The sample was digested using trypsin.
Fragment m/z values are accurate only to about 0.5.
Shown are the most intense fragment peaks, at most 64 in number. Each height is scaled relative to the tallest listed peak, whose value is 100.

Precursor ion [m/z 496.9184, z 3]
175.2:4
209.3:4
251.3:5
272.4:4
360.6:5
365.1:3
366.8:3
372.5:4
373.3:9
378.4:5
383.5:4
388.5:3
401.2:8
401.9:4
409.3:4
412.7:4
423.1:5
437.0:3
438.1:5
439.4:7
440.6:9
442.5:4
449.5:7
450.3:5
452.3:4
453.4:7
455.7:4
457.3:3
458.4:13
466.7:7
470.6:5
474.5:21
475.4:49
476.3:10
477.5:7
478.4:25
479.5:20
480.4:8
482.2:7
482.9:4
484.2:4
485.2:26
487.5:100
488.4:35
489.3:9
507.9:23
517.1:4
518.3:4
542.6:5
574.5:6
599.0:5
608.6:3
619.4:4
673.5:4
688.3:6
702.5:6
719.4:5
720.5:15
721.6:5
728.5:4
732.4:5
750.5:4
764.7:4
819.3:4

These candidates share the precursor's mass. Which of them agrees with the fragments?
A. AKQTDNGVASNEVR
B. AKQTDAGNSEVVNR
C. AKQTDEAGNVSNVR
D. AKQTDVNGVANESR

C: AKQTDEAGNVSNVR. For the b and y ions, the match counts are 4 for A, 7 for B, 13 for C and 5 for D.

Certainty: very high
Peak assignments: y1 at 175.2, y4 at 475.4, y5 at 574.5, y6 at 688.3, b6 at 673.5, b8 2+ at 401.2, b10 2+ at 507.9, b9 2+ or y4-NH3 at 458.4, y4 isotope at 476.3